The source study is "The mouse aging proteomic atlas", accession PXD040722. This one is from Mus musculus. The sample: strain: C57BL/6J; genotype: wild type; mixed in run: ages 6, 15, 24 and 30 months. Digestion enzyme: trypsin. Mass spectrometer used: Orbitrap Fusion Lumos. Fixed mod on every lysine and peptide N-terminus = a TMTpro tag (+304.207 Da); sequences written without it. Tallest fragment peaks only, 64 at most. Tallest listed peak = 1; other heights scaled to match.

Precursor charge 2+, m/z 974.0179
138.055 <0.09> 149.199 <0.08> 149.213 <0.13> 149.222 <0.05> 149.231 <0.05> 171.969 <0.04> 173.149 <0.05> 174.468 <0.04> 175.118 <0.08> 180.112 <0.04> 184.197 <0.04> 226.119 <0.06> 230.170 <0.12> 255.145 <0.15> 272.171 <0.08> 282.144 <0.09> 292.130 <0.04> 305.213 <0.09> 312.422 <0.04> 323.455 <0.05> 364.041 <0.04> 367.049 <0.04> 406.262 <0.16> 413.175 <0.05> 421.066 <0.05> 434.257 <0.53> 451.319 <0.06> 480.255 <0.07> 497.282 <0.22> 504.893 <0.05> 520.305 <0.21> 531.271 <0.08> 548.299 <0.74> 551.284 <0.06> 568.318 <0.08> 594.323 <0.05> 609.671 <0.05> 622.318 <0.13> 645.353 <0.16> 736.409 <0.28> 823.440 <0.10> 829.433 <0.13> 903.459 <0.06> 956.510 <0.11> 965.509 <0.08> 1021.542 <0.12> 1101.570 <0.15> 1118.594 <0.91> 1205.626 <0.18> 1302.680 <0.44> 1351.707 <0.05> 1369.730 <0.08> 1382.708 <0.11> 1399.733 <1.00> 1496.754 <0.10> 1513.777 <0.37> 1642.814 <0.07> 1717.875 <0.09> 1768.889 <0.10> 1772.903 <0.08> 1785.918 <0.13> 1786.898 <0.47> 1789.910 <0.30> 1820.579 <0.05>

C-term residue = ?
Arginine (R).

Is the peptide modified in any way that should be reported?
No reportable modification.

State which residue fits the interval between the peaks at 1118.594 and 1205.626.
Here the gap is 87.032, a match for serine (S) with its residue mass of 87.032.

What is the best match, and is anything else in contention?
ENPPSPPTSPAAPQPR [near certain, 99%]

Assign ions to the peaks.
y1 (175.118), internal-PQ (226.119), y2-NH3 (255.145), y2 (272.171), internal-PPS (282.144), cleaved tag (305.213), a1 (406.262), b1 (434.257), y4-NH3 (480.255), y4 (497.282), a2 (520.305), b2-NH3 (531.271), b2 (548.299), internal-PPTSPA (551.284), y5 (568.318), b3 (645.353), y7 (736.409), y8 (823.440), b5 (829.433), prec-NH3++ (965.509), y10 (1021.542), y11-NH3 (1101.570), y11 (1118.594), y12 (1205.626), y13 (1302.680), y14-NH3 (1382.708), y14 (1399.733), y15-NH3 (1496.754), y15 (1513.777), b15 (1772.903)

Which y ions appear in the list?
y1, y2, y4, y5, y7, y8, y10, y11, y12, y13, y14 and y15.

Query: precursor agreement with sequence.
+1.5 ppm, based on a calculated m/z of 974.0164.

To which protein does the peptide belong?
Swi5-dependent recombination DNA repair protein 1 homolog (Sfr1, Q8BP27), residues 63 to 78.

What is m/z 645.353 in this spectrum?
Ion b3 is the peak at m/z 645.353: the first 3 residues (ENP), charge 1+.